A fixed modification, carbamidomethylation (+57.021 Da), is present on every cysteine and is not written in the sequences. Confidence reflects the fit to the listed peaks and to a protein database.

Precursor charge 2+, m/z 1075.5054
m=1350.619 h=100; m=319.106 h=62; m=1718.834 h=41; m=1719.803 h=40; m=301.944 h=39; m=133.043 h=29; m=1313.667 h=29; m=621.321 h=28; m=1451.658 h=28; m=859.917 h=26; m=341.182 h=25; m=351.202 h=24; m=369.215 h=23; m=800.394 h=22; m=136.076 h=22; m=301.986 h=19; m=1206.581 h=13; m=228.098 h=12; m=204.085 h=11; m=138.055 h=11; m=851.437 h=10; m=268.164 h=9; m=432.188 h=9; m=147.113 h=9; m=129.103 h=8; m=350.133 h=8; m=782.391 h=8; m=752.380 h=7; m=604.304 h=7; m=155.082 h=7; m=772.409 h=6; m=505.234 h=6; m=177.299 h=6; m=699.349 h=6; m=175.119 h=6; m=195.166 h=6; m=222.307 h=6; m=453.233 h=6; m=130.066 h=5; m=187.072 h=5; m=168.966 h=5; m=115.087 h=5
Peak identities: 133.043 (immonium C(cam)), 136.076 (immonium Y), 155.082 (int(PG)), 175.119 (y1), 268.164 (int(LPG)), 319.106 (b3), 369.215 (int(PGLT)), 432.188 (b4), 505.234 (y4), 604.304 (y5), 699.349 (b7), 782.391 (b8-18), 800.394 (b8), 859.917 (y15^2), 1350.619 (y11), 1451.658 (y12), 1718.834 (y15)
Rank 1: TGCLPGLTPEYDEIVNSER, probability 0.90
Mods: only the fixed ones | Chemical formula: C91H144N24O34S | Matched intensity: 54% | Cleavages seen: 7 of 18 | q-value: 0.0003

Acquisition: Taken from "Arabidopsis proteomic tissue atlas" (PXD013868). organism=Arabidopsis thaliana. The sample: strain: Columbia-0; genotype: wild type. Proteolysis: trypsin. Instrument: Q Exactive HF; fragmentation: HCD.